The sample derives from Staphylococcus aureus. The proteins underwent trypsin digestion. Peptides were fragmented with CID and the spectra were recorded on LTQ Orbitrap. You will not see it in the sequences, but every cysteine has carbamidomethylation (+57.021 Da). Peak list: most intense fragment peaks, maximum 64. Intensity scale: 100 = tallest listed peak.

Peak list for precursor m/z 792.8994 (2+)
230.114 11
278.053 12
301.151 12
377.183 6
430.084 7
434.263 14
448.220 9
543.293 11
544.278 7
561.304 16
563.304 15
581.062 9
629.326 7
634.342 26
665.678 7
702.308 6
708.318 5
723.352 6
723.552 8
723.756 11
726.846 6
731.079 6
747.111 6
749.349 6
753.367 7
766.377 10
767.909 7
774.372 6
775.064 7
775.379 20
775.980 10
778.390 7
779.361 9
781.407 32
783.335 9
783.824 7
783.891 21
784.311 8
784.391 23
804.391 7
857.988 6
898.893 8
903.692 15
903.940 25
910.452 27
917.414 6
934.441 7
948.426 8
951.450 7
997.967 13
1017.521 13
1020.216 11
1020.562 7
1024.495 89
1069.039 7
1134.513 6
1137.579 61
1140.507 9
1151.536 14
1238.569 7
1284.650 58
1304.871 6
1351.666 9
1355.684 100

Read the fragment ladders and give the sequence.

The precursor's neutral mass is 1583.784 Da, given m/z 792.8994 and charge 2+.

y ladder, read from the C-terminal end, beginning with water plus a proton (19.018):
y ion 434.263: +415.245 = residues left unassigned
y ion 563.304: +129.041 = E
y ion 634.342: +71.038 = A
y ion 781.407: +147.065 = F
y ion 910.452: +129.045 = E
y ion 1024.495: +114.043 = N
y ion 1137.579: +113.084 = L/I
y ion 1284.650: +147.071 = F
y ion 1355.684: +71.034 = A
Remainder from the last y ion to MH+: 229.11 = a gap (could be Q + T, in either order)

b ladder as read from the N-terminus, with a proton (1.007) as the base:
b2 230.114: +229.107 = a gap (could be Q + T, in either order)
b3 301.151: +71.037 = A
b4 448.220: +147.069 = F
b5 561.304: +113.084 = L/I
b7 804.391: +243.087 = a gap (could be D + Q, or E + N, or G + W, in either order)
b8 951.450: +147.059 = F
b10 1151.536: +200.086 = a gap (could be A + E, in either order)
b11 1238.569: +87.033 = S
b12 1351.666: +113.097 = L/I
End of the b ladder to MH+ - H2O: 215.11 = a gap (could be K + S, in either order)

Partial sequence: {229.107}AFLNEFAESL{215.11}. L is written for L/I.

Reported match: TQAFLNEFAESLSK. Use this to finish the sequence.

The gap of 229.107 is TQ, calculated 229.106.
The gap of 215.11 is SK, calculated 215.127.
Whole peptide: calculated 1583.783 Da, measured 1583.784.

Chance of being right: 99%
Fragment matches:
| m/z | ion |
|---|---|
| 1355.684 | y12 |
| 1024.495 | y9 |
| 1137.579 | y10 |
| 1284.650 | y11 |
| 781.407 | y7 |
| 910.452 | y8 |
| 634.342 | y6 |
| 784.391 | precursor-NH3++ |
| 783.891 | precursor-H2O++ |
| 561.304 | b5 |
| 563.304 | y5 |
| 434.263 | y4 |
| 1151.536 | b10 |
| 301.151 | b3 |
| 230.114 | b2 |
| 543.293 | b5-H2O |
| 448.220 | b4 |
| 1351.666 | b12 |
| 1238.569 | b11 |
| 544.278 | b5-NH3 |
| 804.391 | b7 |
| 951.450 | b8 |
| 1134.513 | b10-NH3 |